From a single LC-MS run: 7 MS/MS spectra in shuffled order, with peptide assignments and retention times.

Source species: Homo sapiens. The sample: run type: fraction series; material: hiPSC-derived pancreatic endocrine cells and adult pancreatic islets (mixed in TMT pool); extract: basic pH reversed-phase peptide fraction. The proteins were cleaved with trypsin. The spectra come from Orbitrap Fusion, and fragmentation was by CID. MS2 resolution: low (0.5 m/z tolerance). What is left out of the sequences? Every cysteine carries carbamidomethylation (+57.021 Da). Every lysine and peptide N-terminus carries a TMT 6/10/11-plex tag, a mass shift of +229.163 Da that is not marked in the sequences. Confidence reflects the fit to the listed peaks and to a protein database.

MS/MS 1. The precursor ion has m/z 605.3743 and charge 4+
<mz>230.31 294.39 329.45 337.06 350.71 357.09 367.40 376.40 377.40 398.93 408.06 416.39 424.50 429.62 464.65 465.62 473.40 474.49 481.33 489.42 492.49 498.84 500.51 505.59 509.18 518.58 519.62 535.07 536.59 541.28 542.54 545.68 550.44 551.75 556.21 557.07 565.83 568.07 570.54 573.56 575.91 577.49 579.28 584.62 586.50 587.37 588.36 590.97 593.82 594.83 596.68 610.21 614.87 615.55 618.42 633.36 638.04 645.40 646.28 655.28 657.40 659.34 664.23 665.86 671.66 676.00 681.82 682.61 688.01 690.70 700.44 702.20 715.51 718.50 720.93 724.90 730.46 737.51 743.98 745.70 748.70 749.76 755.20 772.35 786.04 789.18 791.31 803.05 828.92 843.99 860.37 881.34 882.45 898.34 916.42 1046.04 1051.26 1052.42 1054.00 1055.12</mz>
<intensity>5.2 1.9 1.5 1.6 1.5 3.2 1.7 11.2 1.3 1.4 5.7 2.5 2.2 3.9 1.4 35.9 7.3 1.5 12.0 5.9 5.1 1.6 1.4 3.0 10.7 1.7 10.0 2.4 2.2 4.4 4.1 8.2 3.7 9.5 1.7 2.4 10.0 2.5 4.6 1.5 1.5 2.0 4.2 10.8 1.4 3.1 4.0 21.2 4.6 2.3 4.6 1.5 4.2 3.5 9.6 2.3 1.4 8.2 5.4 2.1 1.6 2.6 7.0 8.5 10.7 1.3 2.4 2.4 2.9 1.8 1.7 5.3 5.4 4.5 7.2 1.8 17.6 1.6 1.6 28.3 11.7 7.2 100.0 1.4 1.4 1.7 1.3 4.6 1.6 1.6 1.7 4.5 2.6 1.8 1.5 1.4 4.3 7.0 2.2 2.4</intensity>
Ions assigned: [(376.40, "y1 +K"), (545.68, "y5(2+)"), (645.40, "y7(2+) +AE"), (745.70, "y9(2+) +SI"), (803.05, "y10(2+) +D"), (587.37, "b1 +K"), (465.62, "b4(2+) +LND"), (509.18, "b5(2+) +S"), (565.83, "b6(2+) +I"), (665.86, "b8(2+) +AE"), (377.40, "y1 iso1")]
Leading candidate: KLNDSIAEELNKK, probability 99%
RT (min): 97.8

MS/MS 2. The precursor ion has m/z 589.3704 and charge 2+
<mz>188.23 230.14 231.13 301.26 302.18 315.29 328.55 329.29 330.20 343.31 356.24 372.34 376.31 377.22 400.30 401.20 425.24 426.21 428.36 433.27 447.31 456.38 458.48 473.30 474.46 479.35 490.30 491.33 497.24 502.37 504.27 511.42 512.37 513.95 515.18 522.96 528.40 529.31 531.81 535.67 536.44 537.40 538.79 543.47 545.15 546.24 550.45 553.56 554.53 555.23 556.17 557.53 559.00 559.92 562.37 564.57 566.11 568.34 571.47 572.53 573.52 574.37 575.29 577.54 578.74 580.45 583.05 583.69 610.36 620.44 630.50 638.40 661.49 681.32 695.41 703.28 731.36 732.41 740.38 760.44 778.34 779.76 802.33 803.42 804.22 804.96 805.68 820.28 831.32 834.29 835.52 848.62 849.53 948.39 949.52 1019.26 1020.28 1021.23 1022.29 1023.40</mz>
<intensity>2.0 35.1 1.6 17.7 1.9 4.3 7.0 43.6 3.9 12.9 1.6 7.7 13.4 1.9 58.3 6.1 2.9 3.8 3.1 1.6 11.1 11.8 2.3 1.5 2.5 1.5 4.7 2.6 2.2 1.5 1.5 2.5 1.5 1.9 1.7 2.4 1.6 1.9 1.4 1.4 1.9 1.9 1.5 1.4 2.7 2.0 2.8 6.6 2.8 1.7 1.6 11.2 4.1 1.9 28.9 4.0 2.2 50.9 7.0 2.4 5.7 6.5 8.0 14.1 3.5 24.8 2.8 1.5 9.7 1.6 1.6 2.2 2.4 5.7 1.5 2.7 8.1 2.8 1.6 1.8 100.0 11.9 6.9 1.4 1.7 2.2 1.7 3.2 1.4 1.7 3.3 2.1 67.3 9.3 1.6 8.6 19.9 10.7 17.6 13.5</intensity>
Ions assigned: [(376.31, "y1 +K"), (447.31, "y2 +A"), (610.36, "y3 +Y"), (681.32, "y4 +A"), (778.34, "y5 +P"), (849.53, "y6 +A"), (425.24, "y6(2+)"), (329.29, "b1 +V"), (400.30, "b2 +A"), (497.24, "b3 +P"), (568.34, "b4 +A"), (731.36, "b5 +Y"), (802.33, "b6 +A"), (550.45, "b4-18"), (301.26, "a1"), (372.34, "a2"), (580.45, "precursor-18(2+)"), (377.22, "y1 iso1"), (401.20, "b2 iso1"), (732.41, "b5 iso1"), (803.42, "b6 iso1")]
Leading candidate: VAPAYAK, probability 99%
RT (min): 34.3

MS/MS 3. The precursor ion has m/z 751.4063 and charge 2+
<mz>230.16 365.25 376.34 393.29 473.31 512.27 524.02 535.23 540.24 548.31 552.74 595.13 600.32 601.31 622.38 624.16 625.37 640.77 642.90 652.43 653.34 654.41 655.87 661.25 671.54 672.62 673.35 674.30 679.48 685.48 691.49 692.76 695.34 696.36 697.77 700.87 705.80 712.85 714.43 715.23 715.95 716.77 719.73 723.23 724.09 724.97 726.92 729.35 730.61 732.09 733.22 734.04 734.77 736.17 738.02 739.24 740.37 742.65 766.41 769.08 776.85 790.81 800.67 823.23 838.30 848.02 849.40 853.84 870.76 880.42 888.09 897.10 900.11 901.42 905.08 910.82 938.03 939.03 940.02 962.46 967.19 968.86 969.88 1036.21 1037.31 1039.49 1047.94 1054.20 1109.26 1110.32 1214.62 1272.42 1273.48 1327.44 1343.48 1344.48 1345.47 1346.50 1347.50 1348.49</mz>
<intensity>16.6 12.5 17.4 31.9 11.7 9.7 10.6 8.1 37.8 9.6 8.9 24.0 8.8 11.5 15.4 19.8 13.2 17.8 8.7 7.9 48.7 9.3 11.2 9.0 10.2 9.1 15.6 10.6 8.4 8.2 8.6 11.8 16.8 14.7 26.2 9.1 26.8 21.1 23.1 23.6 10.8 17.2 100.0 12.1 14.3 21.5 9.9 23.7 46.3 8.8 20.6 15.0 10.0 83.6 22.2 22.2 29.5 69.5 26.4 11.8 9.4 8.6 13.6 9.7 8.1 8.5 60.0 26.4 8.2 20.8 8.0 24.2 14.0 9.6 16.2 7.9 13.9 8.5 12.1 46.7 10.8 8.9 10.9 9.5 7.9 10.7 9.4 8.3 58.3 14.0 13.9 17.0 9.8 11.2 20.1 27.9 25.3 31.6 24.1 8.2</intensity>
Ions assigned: [(535.23, "y4"), (622.38, "y5 +S"), (736.17, "y6 +N"), (849.40, "y7 +L"), (962.46, "y8 +I"), (393.29, "b1 +Y"), (540.24, "b2 +F"), (653.34, "b3 +I"), (766.41, "b4 +L"), (880.42, "b5 +N"), (1214.62, "b8 +SSC"), (365.25, "a1"), (512.27, "a2"), (742.65, "precursor-18(2+)"), (654.41, "b3 iso1")]
Leading candidate: YFILNSSCLR, probability 99%
RT (min): 119.7

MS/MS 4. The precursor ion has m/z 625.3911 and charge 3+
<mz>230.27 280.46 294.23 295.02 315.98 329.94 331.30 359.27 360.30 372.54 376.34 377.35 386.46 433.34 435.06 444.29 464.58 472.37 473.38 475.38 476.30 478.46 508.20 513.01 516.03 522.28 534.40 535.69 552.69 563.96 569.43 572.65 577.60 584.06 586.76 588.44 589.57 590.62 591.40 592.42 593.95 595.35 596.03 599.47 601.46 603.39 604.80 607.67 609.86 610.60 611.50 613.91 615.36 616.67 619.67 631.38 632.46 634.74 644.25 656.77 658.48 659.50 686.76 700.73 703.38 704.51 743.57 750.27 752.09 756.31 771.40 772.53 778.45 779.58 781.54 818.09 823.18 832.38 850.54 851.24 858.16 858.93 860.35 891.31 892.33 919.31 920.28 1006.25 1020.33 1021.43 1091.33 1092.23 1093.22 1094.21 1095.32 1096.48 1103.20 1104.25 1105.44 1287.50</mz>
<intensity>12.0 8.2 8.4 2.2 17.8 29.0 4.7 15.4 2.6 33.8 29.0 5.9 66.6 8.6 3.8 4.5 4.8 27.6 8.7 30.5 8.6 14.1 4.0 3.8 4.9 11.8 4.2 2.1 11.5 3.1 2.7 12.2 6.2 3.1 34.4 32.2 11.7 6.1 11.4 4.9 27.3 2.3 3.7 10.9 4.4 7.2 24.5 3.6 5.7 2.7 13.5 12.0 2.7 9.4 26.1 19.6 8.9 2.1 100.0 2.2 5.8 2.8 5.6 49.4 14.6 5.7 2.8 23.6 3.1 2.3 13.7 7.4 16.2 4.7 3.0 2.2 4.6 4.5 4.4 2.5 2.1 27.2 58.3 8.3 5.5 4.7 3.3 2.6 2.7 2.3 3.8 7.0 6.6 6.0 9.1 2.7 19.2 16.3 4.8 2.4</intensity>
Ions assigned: [(376.34, "y1 +K"), (475.38, "y2 +V"), (588.44, "y3 +L"), (703.38, "y4 +D"), (832.38, "y5 +E"), (552.69, "y8(2+) +PSS"), (294.23, "b1(2+) +K"), (658.48, "b2 +A"), (329.94, "b2(2+)"), (771.40, "b3 +L"), (386.46, "b3(2+)"), (478.46, "b5(2+) +PS"), (522.28, "b6(2+) +S"), (586.76, "b7(2+) +E"), (700.73, "b9(2+) +DL"), (750.27, "b10(2+) +V"), (359.27, "y1-17"), (850.54, "b4-18"), (743.57, "a3"), (644.25, "y10(2+) or b8(2+)"), (619.67, "precursor-18(3+)"), (360.30, "y1-17 iso1"), (377.35, "y1 iso1"), (476.30, "y2 iso1"), (589.57, "y3 iso1"), (659.50, "b2 iso1"), (704.51, "y4 iso1"), (772.53, "b3 iso1")]
Leading candidate: KALPSSEDLVK, probability 99%
RT (min): 72.0

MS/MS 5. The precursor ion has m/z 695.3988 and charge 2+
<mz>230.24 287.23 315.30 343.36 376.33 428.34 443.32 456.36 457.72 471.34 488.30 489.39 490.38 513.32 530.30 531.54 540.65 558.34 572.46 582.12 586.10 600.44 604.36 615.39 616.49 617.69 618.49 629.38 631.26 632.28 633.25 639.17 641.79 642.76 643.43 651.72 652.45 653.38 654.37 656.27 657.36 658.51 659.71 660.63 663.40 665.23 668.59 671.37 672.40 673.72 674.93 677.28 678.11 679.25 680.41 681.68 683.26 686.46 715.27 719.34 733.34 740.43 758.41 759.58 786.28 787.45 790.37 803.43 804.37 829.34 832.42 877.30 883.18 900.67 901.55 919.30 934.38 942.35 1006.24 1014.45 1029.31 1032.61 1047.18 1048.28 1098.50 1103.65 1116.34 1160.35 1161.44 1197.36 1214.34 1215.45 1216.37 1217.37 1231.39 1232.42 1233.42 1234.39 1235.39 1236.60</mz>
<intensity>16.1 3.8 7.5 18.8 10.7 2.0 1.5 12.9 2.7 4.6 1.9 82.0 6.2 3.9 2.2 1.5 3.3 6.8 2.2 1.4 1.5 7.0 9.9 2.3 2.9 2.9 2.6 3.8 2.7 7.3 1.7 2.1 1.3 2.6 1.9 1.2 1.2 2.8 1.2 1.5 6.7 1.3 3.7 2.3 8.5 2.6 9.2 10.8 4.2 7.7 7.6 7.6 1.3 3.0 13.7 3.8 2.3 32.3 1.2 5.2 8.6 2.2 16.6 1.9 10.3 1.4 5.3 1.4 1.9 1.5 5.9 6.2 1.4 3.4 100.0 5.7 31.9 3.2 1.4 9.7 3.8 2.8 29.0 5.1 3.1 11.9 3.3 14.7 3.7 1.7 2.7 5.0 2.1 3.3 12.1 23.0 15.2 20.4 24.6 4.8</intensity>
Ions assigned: [(632.28, "y6"), (719.34, "y7 +S"), (790.37, "y8 +A"), (877.30, "y9 +S"), (934.38, "y10 +G"), (343.36, "b1 +L"), (456.36, "b2 +L"), (513.32, "b3 +G"), (600.44, "b4 +S"), (671.37, "b5 +A"), (758.41, "b6 +S"), (653.38, "b5-18"), (740.43, "b6-18"), (1098.50, "b10-18"), (315.30, "a1"), (428.34, "a2"), (686.46, "precursor-18(2+)"), (633.25, "y6 iso1"), (654.37, "b5-18 iso1"), (672.40, "b5 iso1"), (759.58, "b6 iso1")]
Leading candidate: LLGSASPSSSVR, probability 99%
RT (min): 44.6

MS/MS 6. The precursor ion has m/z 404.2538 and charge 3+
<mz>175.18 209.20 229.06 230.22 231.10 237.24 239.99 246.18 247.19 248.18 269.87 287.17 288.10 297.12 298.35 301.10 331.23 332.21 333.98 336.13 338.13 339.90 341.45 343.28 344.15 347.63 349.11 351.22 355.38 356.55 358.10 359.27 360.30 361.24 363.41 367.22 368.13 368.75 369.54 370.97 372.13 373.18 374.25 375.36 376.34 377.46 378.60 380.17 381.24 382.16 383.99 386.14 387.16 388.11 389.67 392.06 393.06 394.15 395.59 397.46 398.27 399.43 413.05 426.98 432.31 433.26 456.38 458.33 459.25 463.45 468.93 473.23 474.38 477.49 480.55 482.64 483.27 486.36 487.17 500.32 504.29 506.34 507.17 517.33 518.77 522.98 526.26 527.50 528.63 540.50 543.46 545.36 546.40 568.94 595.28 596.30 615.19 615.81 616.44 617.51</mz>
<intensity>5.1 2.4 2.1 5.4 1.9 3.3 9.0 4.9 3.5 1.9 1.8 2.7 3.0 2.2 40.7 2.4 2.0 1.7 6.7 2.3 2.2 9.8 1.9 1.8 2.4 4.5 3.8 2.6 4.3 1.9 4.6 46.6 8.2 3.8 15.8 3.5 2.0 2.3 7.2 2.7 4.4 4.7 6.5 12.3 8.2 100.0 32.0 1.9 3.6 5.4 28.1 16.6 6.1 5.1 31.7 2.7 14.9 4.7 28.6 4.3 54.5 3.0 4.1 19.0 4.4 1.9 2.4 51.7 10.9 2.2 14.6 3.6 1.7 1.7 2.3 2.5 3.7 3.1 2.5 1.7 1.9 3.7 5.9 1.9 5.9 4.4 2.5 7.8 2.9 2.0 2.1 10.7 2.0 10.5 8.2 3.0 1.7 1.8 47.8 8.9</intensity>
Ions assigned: [(175.18, "y1 +R"), (246.18, "y2 +A"), (359.27, "y3 +I"), (458.33, "y4 +V"), (595.28, "y5 +H"), (298.35, "y5(2+)"), (432.31, "b2 +TT"), (545.36, "b3 +L"), (616.44, "b4 +A"), (377.46, "b5(2+) +H"), (426.98, "b6(2+) +V"), (398.27, "precursor-18(3+)"), (360.30, "y3 iso1"), (459.25, "y4 iso1"), (546.40, "b3 iso1"), (596.30, "y5 iso1"), (617.51, "b4 iso1")]
Leading candidate: TTLAHVIAR, probability 99%
RT (min): 38.0

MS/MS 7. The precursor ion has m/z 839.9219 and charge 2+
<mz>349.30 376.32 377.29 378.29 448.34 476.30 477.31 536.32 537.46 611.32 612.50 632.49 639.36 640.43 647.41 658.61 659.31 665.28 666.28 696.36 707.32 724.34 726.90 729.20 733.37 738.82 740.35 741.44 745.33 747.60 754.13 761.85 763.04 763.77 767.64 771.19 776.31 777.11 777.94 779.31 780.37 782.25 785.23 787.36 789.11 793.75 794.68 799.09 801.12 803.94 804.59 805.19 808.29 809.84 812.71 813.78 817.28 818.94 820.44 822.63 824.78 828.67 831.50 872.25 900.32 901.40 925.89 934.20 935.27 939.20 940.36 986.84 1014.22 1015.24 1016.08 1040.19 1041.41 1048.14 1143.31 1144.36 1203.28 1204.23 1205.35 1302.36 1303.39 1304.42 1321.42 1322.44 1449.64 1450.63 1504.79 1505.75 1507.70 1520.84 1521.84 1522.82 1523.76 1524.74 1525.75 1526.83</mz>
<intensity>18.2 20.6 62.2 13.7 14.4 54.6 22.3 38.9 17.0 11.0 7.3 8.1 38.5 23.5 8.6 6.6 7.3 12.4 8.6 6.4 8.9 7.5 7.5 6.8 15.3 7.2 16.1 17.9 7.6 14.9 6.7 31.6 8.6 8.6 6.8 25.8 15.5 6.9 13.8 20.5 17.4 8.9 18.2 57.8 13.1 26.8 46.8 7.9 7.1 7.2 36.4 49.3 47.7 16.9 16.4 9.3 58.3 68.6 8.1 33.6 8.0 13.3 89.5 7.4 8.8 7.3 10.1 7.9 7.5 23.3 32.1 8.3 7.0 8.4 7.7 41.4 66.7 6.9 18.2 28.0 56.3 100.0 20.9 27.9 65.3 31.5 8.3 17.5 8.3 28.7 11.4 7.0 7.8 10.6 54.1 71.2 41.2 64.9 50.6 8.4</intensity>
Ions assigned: [(376.32, "y1 +K"), (536.32, "y2 +C"), (665.28, "y3 +E"), (779.31, "y4 +N"), (939.20, "y5 +C"), (1040.19, "y6 +T"), (1203.28, "y7 +Y"), (1302.36, "y8 +V"), (377.29, "b1 +F"), (476.30, "b2 +V"), (639.36, "b3 +Y"), (740.35, "b4 +T"), (900.32, "b5 +C"), (1303.39, "b8 +NEC"), (647.41, "y3-18"), (349.30, "a1"), (448.34, "a2"), (611.32, "a3"), (378.29, "b1 iso1"), (477.31, "b2 iso1"), (537.46, "y2 iso1"), (1304.42, "b8 iso1")]
Leading candidate: FVYTCNECK, probability 99%
RT (min): 49.9